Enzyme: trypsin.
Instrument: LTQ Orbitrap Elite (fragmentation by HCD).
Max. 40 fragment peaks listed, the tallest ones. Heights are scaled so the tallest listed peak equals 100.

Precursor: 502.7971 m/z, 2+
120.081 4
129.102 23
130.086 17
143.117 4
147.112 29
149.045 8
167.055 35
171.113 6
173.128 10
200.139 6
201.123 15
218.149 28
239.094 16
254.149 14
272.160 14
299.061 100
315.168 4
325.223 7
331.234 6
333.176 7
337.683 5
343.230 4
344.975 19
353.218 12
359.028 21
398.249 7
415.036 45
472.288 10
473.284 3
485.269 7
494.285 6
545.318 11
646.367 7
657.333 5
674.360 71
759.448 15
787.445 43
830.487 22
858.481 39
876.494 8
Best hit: RLQFEIAK
P(correct): 0.99
Modifications: none
Chemical formula: C46H77N13O12
Precursor error: -1.8 ppm
Explained intensity: 50%
Cleavages seen: 5 of 7
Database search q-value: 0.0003
Observed mass: 1003.580 Da
Fragment annotation: 120.08 = imm(F); 129.10 = y_1-H2O; 130.09 = y_1-NH3; 147.11 = y_1; 200.14 = y_2-H2O; 201.12 = y_2-NH3; 218.15 = y_2; 331.23 = y_3; 337.68 = b_5 2+; 398.25 = b_3; 494.29 = parent-NH3 2+; 545.32 = b_4; 646.37 = a_5; 657.33 = b_5-NH3; 674.36 = b_5; 759.45 = a_6; 787.45 = b_6; 830.49 = a_7; 858.48 = b_7